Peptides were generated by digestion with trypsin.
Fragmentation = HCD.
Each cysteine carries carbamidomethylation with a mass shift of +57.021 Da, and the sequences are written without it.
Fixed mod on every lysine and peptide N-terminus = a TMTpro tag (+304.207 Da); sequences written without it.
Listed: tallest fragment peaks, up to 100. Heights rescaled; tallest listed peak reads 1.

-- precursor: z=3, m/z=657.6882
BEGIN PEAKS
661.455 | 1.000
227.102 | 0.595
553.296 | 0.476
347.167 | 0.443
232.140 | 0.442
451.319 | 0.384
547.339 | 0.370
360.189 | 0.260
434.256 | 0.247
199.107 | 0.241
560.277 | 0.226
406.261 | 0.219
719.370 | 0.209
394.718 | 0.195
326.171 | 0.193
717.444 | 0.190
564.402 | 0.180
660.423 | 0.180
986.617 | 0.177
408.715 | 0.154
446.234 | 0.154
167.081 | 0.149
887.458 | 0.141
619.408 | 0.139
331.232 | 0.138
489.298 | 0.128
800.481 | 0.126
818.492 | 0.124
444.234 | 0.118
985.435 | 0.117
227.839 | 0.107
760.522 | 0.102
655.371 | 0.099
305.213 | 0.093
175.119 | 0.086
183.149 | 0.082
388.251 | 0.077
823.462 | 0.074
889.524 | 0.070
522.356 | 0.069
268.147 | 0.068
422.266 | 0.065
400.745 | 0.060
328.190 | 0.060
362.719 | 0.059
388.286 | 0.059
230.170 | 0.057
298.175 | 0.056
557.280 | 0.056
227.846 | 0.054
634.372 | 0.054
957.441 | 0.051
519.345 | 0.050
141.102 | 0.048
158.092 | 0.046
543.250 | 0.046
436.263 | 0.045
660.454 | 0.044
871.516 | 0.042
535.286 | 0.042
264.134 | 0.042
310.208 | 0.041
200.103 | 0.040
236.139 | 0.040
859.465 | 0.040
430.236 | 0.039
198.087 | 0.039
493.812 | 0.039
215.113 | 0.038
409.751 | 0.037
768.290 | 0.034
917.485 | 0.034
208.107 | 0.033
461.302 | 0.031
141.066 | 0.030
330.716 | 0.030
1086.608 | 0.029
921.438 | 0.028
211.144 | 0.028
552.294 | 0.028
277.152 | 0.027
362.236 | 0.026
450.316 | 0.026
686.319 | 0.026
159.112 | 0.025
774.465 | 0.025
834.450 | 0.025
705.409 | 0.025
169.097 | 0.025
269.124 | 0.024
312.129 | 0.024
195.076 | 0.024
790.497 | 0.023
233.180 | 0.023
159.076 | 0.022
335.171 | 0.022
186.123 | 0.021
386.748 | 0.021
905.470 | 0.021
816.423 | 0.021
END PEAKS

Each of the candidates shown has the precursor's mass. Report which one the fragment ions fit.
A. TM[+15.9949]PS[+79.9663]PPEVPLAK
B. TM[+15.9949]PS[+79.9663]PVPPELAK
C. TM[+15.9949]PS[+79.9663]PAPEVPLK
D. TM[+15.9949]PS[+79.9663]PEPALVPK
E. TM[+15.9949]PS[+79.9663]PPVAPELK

Answer: C

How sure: firm, 99%
Peak assignments: tag ion = 305.21; internal PEV = 326.17; y3^2 = 331.23; b1 = 406.26; y1 = 451.32; b2-CH4SO = 489.30; y6^2 = 493.81; b2-H2O = 535.29; b2 = 553.30; y2 = 564.40; y3 = 661.46; b4-H3PO4 = 719.37; y4 = 760.52; b5-H3PO4 = 816.42; b6-H3PO4 = 887.46; b6-CH4SO = 921.44; a6 = 957.44; b6 = 985.44; y6 = 986.62